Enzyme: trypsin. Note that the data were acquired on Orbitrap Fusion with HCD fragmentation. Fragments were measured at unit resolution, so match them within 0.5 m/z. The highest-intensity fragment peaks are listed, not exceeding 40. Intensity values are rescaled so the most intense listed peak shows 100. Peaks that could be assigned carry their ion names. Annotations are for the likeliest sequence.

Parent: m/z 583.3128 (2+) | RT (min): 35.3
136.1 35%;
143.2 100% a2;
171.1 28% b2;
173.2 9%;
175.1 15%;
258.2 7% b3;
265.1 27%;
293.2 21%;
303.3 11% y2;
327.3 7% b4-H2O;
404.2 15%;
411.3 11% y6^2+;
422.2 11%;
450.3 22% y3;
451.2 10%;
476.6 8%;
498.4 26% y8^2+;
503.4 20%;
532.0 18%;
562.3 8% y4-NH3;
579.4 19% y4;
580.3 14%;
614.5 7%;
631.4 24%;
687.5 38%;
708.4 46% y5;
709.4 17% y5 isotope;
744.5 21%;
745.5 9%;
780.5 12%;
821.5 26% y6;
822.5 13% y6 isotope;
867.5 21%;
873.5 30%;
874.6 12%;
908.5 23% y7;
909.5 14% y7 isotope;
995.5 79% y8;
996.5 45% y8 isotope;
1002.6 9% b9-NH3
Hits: {"GISSLEEFRK": "99%"}
Mods: none
Chemical formula: C51H84N14O17
Precursor mass error: -2.4 ppm
Explained intensity: 58%
Bonds covered: 7 of 9
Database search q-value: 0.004
Measured neutral mass: 1164.611 Da
Residues the ladder does not order: G1-I2, R9-K10